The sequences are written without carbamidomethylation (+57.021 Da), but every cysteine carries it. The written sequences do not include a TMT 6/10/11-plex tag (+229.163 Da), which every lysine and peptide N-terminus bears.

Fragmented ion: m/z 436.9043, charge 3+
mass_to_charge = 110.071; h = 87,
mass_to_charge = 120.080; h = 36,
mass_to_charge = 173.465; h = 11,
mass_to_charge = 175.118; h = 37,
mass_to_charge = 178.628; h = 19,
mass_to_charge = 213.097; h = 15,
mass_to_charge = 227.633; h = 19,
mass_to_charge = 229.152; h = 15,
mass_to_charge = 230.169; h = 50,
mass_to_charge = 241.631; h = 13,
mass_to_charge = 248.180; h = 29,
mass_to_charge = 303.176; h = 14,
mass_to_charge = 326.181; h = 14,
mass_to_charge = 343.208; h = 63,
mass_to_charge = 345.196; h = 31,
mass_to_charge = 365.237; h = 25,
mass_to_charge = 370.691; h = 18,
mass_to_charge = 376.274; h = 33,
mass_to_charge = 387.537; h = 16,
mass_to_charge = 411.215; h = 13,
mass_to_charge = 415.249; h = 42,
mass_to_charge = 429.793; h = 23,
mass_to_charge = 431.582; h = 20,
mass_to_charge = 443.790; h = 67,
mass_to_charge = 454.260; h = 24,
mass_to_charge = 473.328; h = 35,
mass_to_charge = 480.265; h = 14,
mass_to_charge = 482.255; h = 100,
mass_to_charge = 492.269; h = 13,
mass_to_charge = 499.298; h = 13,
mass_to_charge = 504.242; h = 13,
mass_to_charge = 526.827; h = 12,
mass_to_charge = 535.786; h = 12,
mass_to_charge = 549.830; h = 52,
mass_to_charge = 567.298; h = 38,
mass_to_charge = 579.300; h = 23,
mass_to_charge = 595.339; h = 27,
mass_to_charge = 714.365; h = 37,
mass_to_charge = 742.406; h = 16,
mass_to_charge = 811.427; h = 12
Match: DHLFSHPAR
Certainty: 99%
Next best: none
Mods: only the fixed ones; Molecular formula: C56[13C]4H90N17[15N]O15; Theoretical neutral mass: 1307.6938 Da; Mass error: -2.1 ppm; Matched intensity: 52%; Bonds covered: 7 of 8; Protein match: SANT SWI3, ADA2, N-coR and TFIIIB'' DNA-binding domain-containing protein (CTHT_0012090, G0S124); Observed mass: 1307.691 Da; Order not fixed by the main ion series: P7-A8
Identified fragments:
175.118 y1
343.208 y3
480.265 y4
567.298 y5
714.365 y6
345.196 b1
482.255 b2
241.631 b2++
595.339 b3
742.406 b4
326.181 y3-NH3
811.427 b5-H2O
454.260 a2
110.071 immonium H
120.080 immonium F
230.169 whole tag

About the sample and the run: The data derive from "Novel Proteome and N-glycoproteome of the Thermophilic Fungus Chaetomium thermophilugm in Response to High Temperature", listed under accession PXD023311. Biological source: Thermochaetoides thermophila. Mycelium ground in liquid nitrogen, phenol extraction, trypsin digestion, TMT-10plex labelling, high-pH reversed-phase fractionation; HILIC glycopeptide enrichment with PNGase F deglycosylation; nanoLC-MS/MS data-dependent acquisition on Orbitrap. Proteins were cut into peptides with trypsin. Acquired on Q Exactive Plus with HCD.